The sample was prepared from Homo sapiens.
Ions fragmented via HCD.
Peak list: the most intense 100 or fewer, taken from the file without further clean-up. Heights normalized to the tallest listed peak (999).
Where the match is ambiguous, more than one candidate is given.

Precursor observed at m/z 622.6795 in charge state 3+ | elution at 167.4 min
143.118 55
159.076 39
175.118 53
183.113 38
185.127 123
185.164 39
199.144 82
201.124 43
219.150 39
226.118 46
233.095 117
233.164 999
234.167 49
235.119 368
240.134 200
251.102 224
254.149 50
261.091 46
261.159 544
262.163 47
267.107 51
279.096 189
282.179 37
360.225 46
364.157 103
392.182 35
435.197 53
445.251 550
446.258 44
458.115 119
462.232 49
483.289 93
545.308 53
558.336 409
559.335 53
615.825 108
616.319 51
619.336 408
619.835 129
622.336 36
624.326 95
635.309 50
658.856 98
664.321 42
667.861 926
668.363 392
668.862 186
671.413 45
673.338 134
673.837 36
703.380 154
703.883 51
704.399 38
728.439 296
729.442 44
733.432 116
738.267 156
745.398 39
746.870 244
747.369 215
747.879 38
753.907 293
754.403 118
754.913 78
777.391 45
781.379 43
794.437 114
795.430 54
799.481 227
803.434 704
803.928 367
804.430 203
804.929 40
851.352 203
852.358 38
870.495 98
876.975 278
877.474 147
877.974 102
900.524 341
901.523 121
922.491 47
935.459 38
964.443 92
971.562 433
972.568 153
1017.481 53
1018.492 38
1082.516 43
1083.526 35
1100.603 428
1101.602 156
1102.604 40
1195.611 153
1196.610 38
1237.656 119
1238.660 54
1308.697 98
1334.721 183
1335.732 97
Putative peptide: IFVTAPHEATAGIIGVNR, probability 0.99
Modified residues: none
Chemical formula: C84H136N24O24
Monoisotopic mass: 1865.0159 Da
Error: +0.4 ppm
Bonds covered: 15 of 17
Protein match: Clathrin heavy chain 1 (CLTC, Q00610)
Organism: Homo sapiens
Observed mass: 1865.017 Da
Explained peaks: a2 233.164, y13^2 667.861, y16^2 803.434, y4 445.251, b2 261.159, y10 971.562, y11 1100.603, y5 558.336, y12^2 619.336, y13^2 iso1 668.363, PH internal 235.119, y9 900.524, y7 728.439, y15^2 753.907, y17^2 876.975, y8 799.481, y13^2 iso2 668.862, y13 1334.721, y11 iso1 1101.602, y14^2 703.380, b12 1195.611, y10 iso1 972.568, y17^2 iso1 877.474, y12^2 iso1 619.835, y9 iso1 901.523, y12 1237.656, y15^2 iso1 754.403, y16-H2O^2 794.437, y17^2 iso2 877.974, b13 1308.697, y13-H2O^2 658.856, y13 iso1 1335.732, y12 iso1 1238.660, y1 175.118, y5 iso1 559.335, APHE internal 435.197, HE internal 267.107, y14^2 iso1 703.883, a2 iso1 234.167, b2 iso1 262.163, b3 360.225, y6 671.413, y4 iso1 446.258, y7 iso1 729.442, VT internal 201.124, y11 iso2 1102.604, y15-NH3^2 745.398, b12 iso1 1196.610, VT-H2O internal 183.113